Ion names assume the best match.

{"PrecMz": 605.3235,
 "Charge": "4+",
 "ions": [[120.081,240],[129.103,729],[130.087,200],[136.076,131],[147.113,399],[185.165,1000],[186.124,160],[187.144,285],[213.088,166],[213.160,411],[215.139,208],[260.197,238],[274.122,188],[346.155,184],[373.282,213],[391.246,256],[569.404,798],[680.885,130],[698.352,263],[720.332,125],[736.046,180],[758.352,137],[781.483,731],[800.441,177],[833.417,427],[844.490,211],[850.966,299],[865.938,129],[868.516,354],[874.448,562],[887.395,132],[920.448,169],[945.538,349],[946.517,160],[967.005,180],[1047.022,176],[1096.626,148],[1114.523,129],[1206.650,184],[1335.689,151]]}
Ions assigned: imm(F) (120.08), y_1-H2O (129.10), y_1-NH3 (130.09), y_1 (147.11), a_2 (185.17), internal-GK (186.12), y_3²⁺ (187.14), internal-PD (213.09), b_2 (213.16), y_2 (260.20), internal-IC[+57.0215] (274.12), internal-C[+57.0215]GK (346.16), y_3 (373.28), y_18³⁺ (698.35), y_19³⁺ (736.05), y_7 (844.49), y_15-NH3²⁺ (865.94), y_15²⁺ (874.45), y_8 (945.54), y_17²⁺ (967.01), y_18²⁺ (1047.02), y_10 (1206.65), y_11 (1335.69)
Peptide matches:
  IVIC[+57.0215]GKPDSIENFTNNKDLIK (0.99)
PTMs: carbamidomethylation on C4
Chemical formula: C106H176N28O34S
Backbone bonds with an ion: 11 of 20
Neutral mass: 2417.265 Da
Residues the ladder does not order: I1-V2, G5-K6, P7-I10, N12-F13, N15-D18

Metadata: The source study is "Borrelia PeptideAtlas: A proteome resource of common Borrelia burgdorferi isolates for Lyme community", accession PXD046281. The sample comes from Borreliella burgdorferi. Sample details: run type: fraction series; strain: B31-5A4; extract: total proteome, high pH reversed-phase fractionation; fraction: fraction 7.